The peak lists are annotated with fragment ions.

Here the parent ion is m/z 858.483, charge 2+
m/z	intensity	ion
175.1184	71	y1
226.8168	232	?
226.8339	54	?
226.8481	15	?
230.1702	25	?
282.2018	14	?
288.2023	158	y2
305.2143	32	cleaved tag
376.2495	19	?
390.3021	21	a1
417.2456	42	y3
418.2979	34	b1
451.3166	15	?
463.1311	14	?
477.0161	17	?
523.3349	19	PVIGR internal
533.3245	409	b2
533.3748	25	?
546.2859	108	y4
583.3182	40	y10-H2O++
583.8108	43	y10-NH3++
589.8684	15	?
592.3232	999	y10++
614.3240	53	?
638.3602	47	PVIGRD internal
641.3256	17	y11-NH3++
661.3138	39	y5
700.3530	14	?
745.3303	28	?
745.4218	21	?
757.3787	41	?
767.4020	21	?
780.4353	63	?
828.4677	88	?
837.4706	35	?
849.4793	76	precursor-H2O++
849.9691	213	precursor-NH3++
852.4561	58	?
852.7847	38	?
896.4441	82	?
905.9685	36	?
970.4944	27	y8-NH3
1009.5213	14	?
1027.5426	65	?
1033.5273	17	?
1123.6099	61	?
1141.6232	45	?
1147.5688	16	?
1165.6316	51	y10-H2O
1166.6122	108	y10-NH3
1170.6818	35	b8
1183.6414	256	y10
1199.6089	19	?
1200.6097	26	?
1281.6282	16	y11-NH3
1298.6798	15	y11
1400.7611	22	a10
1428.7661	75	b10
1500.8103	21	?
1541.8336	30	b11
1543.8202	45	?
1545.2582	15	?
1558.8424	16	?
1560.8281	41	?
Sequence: (+304.21)-LDPVIGRDEEIR
Est. probability: 99%
Modifications: a TMTpro tag on the N-terminus; Chemical formula: C68[13C]7H127N19[15N]2O24; Share of listed intensity explained: 68%; Backbone bonds with an ion: 7 of 11; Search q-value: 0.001; Neutral mass: 1714.951 Da

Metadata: enzyme=trypsin. Recorded on Orbitrap Fusion Lumos.